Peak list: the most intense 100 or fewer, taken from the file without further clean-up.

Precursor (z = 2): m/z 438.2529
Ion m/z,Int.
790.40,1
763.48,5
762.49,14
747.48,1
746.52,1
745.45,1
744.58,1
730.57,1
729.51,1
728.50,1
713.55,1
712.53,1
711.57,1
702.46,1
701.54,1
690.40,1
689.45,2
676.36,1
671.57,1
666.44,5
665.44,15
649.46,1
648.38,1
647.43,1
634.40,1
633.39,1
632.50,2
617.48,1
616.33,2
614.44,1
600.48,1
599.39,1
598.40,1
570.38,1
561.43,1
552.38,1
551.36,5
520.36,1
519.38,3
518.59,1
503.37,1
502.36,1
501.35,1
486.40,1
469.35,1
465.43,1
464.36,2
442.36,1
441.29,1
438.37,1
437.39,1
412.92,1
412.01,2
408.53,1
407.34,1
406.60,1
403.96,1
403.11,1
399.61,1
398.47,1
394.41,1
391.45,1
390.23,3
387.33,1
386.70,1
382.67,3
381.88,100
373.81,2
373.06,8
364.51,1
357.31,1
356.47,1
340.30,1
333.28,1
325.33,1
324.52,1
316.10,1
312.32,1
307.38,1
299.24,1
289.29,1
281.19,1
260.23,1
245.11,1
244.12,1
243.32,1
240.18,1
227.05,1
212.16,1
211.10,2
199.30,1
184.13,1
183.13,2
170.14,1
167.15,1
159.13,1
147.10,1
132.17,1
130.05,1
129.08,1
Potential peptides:
1. LPNSGFIK	high, 99%
PTMs: none | Formula: C41H66N10O11 | Monoisotopic mass: 874.4913 Da | Mass error: -0.0 ppm | Intensity explained: 74% | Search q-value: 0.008 | From protein: Surface lipoprotein (p65, Q5ZZN0) | Protein's organism: Mesomycoplasma hyopneumoniae | Observed mass: 874.491 Da
Marked peaks:
211.10	b2
373.06	y7-H2O^2
381.88	y7^2
390.23	y3-NH3
551.36	y5
552.38	y5 isotope
665.44	y6
666.44	y6 isotope
762.49	y7
763.48	y7 isotope

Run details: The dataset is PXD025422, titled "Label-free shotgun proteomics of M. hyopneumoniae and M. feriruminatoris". The study's record names Mesomycoplasma hyopneumoniae 232 and Mycoplasma feriruminatoris. Conditions of this sample: strain: 232; material: cells; medium: Hayflick medium without glucose with 0.5% sodium pyruvate; time: 48 h growth. enzyme=trypsin. Instrument and fragmentation method: LTQ Orbitrap Velos, CID. Fragment m/z values are accurate only to about 0.5.